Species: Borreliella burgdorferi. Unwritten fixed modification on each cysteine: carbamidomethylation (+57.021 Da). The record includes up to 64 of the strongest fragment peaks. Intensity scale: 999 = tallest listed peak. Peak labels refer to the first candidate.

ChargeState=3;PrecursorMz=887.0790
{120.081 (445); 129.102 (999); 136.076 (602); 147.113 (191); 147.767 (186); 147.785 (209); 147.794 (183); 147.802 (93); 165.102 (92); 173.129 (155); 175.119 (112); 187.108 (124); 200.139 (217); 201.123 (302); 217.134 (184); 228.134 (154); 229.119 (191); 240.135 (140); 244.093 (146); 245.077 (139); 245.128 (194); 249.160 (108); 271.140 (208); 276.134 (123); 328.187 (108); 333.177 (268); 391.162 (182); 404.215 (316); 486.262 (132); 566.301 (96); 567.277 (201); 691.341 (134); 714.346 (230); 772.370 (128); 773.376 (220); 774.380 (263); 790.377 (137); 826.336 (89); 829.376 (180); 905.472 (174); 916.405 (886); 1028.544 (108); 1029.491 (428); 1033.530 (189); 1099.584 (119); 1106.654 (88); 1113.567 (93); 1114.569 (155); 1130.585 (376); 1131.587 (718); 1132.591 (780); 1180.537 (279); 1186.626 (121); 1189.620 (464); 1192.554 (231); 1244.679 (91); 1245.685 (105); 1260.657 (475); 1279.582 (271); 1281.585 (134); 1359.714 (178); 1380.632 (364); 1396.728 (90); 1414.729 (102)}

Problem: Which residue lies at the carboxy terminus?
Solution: K, that is, lysine.

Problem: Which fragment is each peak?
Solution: 147.113 y1 +K, 333.177 y3 +GE, 404.215 y4 +A, 567.277 y5 +Y, 714.346 y6 +F, 829.376 y7 +D, 916.405 y8 +S, 1029.491 y9 +I, 1192.554 y10 +Y, 271.140 b3 +VNG, 790.377 b8, 1180.537 b11 +FQD, 129.102 y1-H2O, 772.370 b8-H2O, 391.162 int FQD, 120.081 imm. F, 136.076 imm. Y

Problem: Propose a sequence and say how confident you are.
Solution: VNGVSM[+15.9949]SVFQDVTSYISDFYAGEK, secure